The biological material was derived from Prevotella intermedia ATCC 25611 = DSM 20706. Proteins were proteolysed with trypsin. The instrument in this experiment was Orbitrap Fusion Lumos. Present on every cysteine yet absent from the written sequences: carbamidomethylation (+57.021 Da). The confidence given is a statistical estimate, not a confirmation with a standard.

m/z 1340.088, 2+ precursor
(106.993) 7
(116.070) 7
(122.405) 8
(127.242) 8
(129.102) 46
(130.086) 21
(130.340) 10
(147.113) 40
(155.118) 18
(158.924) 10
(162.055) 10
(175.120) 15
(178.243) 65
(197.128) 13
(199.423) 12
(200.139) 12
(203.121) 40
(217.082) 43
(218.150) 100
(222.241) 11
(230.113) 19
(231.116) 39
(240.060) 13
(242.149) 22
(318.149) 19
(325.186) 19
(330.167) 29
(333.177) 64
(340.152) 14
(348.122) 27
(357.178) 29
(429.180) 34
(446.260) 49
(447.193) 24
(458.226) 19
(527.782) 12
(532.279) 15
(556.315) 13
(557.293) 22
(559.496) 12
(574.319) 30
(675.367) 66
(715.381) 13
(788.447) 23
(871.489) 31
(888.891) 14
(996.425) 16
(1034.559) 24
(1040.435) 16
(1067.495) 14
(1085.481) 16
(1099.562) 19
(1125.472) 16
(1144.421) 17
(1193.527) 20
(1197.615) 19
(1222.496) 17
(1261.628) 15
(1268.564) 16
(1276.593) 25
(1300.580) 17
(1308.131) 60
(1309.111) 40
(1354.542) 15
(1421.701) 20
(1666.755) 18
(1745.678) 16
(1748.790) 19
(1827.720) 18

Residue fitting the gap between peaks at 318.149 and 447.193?
It works out to 129.044, which fits glutamate (E) (residue mass 129.043).

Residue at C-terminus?
Lysine, symbol K.

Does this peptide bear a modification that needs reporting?
Yes, the following: oxidation on M8 and oxidation on M15.

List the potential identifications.
* VMSELQDM[+15.9949]DESHYYM[+15.9949]ITQLDAK | 0.99

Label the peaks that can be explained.
129.102	y1-H2O
130.086	y1-NH3
147.113	y1
200.139	y2-H2O
203.121	a2
218.150	y2
231.116	b2
318.149	b3
330.167	SEL internal
333.177	y3
348.122	MSE internal
357.178	LQD internal
429.180	b4-H2O
446.260	y4
447.193	b4
458.226	SELQ internal
556.315	y5-H2O
557.293	y5-NH3
574.319	y5
675.367	y6
788.447	y7
871.489	y8-CH4SO
996.425	y16++
1197.615	y10-CH4SO
1421.701	y12-CH4SO
1827.720	b15-CH4SO

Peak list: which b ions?
b2, b3 and b4.

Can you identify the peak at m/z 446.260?
What appears at m/z 446.260 is y4, namely the last 4 residues (LDAK), charge 1+.

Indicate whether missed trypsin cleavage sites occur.
The peptide contains none.

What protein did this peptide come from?
Biopolymer transport protein ExbD/TolR (CLI71_07615, A0A0H5B023), residues 186 to 207; the same sequence is also encoded elsewhere (other genes: 1).